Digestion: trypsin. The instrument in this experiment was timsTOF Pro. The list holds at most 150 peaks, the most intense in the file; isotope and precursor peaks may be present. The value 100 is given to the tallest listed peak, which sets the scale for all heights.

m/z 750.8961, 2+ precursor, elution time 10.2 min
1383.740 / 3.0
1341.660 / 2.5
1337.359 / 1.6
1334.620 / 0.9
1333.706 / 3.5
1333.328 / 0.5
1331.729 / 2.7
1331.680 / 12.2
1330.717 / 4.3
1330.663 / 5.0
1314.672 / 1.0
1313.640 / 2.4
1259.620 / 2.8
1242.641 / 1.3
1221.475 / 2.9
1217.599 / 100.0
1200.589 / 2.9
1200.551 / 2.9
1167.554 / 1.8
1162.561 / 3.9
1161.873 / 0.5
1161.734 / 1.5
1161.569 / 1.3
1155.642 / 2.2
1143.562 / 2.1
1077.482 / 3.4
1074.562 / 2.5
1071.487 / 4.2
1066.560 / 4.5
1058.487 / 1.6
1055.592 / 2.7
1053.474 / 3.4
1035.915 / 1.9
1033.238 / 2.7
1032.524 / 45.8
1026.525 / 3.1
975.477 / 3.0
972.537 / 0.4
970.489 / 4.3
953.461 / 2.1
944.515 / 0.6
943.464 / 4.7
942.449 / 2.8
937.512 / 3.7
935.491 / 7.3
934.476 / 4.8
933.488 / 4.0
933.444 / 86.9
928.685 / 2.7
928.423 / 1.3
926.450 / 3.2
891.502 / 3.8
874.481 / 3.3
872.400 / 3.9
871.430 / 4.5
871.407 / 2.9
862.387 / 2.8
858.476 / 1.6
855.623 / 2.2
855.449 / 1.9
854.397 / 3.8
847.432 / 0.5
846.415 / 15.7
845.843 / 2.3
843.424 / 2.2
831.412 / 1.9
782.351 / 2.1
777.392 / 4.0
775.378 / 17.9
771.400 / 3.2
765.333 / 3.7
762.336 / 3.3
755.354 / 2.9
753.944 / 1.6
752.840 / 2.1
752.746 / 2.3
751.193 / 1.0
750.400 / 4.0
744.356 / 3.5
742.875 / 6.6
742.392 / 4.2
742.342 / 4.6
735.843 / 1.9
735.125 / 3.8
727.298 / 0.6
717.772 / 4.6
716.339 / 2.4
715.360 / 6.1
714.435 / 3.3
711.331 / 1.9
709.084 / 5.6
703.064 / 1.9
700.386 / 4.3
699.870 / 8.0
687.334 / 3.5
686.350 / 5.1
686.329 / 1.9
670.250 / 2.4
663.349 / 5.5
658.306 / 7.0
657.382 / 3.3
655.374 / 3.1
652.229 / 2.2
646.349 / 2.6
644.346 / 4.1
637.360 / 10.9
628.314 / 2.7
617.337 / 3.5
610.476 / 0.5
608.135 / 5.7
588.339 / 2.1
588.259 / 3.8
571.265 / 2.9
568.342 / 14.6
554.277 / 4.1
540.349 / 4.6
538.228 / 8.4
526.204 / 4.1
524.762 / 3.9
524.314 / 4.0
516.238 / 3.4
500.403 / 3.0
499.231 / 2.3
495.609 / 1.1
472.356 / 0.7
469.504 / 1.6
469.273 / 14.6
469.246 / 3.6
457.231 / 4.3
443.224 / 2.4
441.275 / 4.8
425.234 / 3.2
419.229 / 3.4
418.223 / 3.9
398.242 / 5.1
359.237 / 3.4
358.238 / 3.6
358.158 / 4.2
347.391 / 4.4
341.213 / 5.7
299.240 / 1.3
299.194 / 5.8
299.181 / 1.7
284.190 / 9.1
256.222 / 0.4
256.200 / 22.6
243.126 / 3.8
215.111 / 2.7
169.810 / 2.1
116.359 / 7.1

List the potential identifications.
(cam)-LLGQVSAEDLAAEK (very likely, 90%)

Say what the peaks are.
418.223 -> y4; 646.349 -> y6 +DL; 775.378 -> y7 +E; 846.415 -> y8 +A; 933.444 -> y9 +S; 1032.524 -> y10 +V; 1217.599 -> y12 +GQ; 1330.663 -> y13 +L; 284.190 -> b2 +(cam)-LL; 341.213 -> b3 +G; 469.273 -> b4 +Q; 568.342 -> b5 +V; 655.374 -> b6 +S; 855.449 -> b8 +AE; 970.489 -> b9 +D; 628.314 -> y6-H2O; 1143.562 -> y11-NH3; 1200.589 -> y12-NH3; 1313.640 -> y13-NH3; 637.360 -> b6-H2O; 953.461 -> b9-NH3; 1066.560 -> b10-NH3; 256.200 -> a2; 540.349 -> a5; 742.392 -> prec-NH3^2+; 358.158 -> internal-EDL

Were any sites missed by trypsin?
None were missed.

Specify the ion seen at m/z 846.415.
For m/z 846.415, the assignment is y8: the last 8 residues (AEDLAAEK), charge 1+.

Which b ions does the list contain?
b2, b3, b4, b5, b6, b8 and b9.

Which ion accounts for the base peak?
The m/z 1217.599 peak is y12, meaning the last 12 residues (GQVSAEDLAAEK), charge 1+.